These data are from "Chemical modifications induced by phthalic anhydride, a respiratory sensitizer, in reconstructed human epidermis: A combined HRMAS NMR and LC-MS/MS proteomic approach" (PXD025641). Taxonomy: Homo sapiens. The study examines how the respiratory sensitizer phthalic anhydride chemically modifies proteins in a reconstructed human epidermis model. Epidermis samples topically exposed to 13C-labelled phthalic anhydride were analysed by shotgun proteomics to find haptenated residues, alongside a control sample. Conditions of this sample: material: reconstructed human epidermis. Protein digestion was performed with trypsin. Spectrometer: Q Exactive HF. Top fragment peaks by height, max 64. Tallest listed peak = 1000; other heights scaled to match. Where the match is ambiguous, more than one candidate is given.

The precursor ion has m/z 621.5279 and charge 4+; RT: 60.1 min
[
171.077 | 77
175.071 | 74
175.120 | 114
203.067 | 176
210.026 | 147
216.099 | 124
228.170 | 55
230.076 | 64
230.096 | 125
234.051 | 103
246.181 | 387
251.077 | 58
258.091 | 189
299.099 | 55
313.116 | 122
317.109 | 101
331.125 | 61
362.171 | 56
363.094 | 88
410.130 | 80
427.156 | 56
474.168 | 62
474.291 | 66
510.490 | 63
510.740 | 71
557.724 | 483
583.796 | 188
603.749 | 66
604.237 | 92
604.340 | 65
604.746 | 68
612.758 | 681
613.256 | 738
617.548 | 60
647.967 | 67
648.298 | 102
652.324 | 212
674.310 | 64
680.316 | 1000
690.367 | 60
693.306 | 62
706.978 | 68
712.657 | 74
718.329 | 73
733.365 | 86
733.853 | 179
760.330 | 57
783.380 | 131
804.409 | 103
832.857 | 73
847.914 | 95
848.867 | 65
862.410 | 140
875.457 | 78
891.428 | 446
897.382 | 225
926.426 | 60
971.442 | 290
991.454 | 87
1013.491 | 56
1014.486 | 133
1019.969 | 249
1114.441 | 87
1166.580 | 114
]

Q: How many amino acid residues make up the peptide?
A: 23 residues in total.

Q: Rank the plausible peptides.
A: GASDNPC[+57.0215]SEVYHGPHANSEVEVK [confident]

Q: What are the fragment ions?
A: y2 at 246.181; y4 at 474.291; y6 at 690.367; y7 at 804.409; y11 at 1166.580; y11++ at 583.796; y12++ at 652.324; y13++ at 733.853; y15++ at 847.914; y16++ at 891.428; y17++ at 971.442; y17+++ at 647.967; y18++ at 1019.969; y18+++ at 680.316; y19+++ at 718.329; b3 at 216.099; b4 at 331.125; y2-H2O at 228.170; b4-H2O at 313.116; b5-H2O at 427.156; int. SD-CO at 175.071; int. SD at 203.067; int. DN at 230.076; int. PC[+57.0215]-CO at 230.096; int. PC[+57.0215] at 258.091; int. SDN-H2O at 299.099; int. SDN at 317.109; int. PC[+57.0215]SE at 474.168; y17+++ M+1 at 648.298

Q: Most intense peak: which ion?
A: It is y18+++ at m/z 680.316: the last 18 residues (PCSEVYHGPHANSEVEVK), charge 3+.

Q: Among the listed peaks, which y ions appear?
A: y2, y4, y6, y7, y11, y12, y13, y15, y16, y17, y18 and y19.

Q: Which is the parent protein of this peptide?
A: Carboxypeptidase A4 (CPA4, Q9UI42), residues 267 to 289.